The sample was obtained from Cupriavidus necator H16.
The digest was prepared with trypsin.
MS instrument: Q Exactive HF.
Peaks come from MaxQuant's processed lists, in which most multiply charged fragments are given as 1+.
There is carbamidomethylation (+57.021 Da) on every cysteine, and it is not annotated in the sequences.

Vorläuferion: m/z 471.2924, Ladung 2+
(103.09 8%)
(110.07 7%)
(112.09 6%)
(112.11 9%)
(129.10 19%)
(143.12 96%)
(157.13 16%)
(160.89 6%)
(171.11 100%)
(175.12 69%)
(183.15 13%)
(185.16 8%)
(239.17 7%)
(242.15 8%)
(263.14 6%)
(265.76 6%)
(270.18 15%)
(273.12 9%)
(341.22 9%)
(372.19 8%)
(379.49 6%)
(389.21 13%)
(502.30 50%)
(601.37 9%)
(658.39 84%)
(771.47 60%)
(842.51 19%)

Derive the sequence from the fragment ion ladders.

The neutral mass of the precursor (m/z 471.2924, 2+) is 940.570 Da.

y ladder from the C-terminus, baseline water + proton = 19.018:
y1 175.12: +156.10 = R
y3 389.21: +214.09 = a gap, perhaps D + V
y4 502.30: +113.09 = L/I
y5 601.37: +99.07 = V
y6 658.39: +57.02 = G
y7 771.47: +113.08 = L/I
y8 842.51: +71.04 = A
Last y -> MH+ (whole peptide): 99.07 = V

The b series is read from the N-terminus and starts from a proton (1.007):
b2 171.11: +170.10 = a gap, perhaps A + V, or G + L/I
b4 341.22: +170.11 = a gap, perhaps A + V, or G + L/I

Together the steps give VALGVL[214.09]R, with each open stretch written as its mass. Leu and Ile weigh the same, so both are written L.

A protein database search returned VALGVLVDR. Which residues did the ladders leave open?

214.09 = VD (calculated 214.095)
Peptide mass: 940.571 Da (calculated).

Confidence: 0.99
Interpreted peaks: {"immonium R-NH3": 112.09, "a2": 143.12, "b2": 171.11, "y1": 175.12, "int ALG": 242.15, "int LGV": 270.18, "y2-NH3": 273.12, "b4": 341.22, "y3-NH3": 372.19, "y3": 389.21, "y4": 502.30, "y5": 601.37, "y6": 658.39, "y7": 771.47, "y8": 842.51}